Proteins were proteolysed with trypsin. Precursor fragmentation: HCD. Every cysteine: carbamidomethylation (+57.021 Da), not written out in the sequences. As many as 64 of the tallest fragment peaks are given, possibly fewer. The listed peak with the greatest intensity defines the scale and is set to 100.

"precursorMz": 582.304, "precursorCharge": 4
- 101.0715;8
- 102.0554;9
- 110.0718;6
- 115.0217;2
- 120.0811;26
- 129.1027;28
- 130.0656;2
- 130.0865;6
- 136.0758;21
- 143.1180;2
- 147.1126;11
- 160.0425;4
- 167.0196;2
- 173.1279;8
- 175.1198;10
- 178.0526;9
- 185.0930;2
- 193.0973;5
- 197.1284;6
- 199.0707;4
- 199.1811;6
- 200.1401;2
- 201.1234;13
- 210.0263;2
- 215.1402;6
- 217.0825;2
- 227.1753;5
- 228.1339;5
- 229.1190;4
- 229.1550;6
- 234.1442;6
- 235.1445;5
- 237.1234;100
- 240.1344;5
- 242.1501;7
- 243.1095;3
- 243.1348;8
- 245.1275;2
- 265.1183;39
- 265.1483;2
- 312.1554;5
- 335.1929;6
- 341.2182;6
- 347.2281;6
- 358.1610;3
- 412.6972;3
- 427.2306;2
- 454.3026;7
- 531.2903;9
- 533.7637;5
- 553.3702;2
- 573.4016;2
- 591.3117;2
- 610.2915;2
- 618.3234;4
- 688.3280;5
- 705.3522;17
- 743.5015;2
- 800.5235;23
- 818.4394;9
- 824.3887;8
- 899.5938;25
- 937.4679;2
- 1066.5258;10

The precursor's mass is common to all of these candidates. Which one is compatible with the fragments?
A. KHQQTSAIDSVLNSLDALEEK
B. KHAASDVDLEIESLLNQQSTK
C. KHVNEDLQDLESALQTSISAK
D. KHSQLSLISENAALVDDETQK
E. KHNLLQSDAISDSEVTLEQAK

B (KHAASDVDLEIESLLNQQSTK).

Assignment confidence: 99%
Fragment assignments: 101.0715 -> imm Q | 102.0554 -> imm E | 110.0718 -> imm H | 129.1027 -> y1-H2O | 130.0865 -> y1-NH3 | 147.1126 -> y1 | 237.1234 -> b7+++ | 335.1929 -> y3 | 341.2182 -> int(LLN) | 358.1610 -> int(DLE) | 412.6972 -> b8++ | 533.7637 -> b10++ | 591.3117 -> y5 | 610.2915 -> b6 | 688.3280 -> y6-NH3 | 705.3522 -> y6 | 818.4394 -> y7 | 824.3887 -> b8 | 937.4679 -> b9 | 1066.5258 -> b10